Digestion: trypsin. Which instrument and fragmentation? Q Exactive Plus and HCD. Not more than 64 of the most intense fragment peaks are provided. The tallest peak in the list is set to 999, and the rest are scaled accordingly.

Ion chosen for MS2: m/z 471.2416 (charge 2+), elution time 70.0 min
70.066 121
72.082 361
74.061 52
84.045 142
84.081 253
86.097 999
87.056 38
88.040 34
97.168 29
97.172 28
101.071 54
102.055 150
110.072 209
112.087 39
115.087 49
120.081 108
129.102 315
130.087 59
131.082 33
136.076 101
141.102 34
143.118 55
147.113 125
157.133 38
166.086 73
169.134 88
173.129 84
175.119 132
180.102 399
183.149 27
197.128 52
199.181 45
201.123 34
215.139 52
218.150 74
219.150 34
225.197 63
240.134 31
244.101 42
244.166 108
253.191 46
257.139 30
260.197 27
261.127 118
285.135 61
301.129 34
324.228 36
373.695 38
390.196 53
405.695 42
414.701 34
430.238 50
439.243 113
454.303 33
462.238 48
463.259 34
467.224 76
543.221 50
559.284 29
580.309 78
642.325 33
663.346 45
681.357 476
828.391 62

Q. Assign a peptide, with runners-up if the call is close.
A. LM[Oxidation]TLYER (confidence 0.99)

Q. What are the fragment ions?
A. imm(T) at 74.06, imm(E-H2O) at 84.05, imm(L/I) at 86.10, imm(E) at 102.06, imm(R-NH3) at 112.09, imm(Y) at 136.08, y1 at 175.12, b2-CH4SO at 197.13, b2 at 261.13, y6-H2O^2+ at 405.70, y6^2+ at 414.70, precursor-CH4SO^2+ at 439.24, precursor-H2O^2+ at 462.24, y3 at 467.22, y4 at 580.31, y5-H2O at 663.35, y5 at 681.36, y6 at 828.39

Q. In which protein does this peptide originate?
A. Acetyl-CoA carboxylase, isoform A (Acc, A1Z784), residues 1057 to 1063.

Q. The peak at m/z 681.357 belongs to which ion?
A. m/z 681.357 is due to y5, that is, the last 5 residues (TLYER), charge 1+.

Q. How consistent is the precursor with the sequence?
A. The theoretical value, m/z 471.2417, yields a relative error of -0.2 ppm.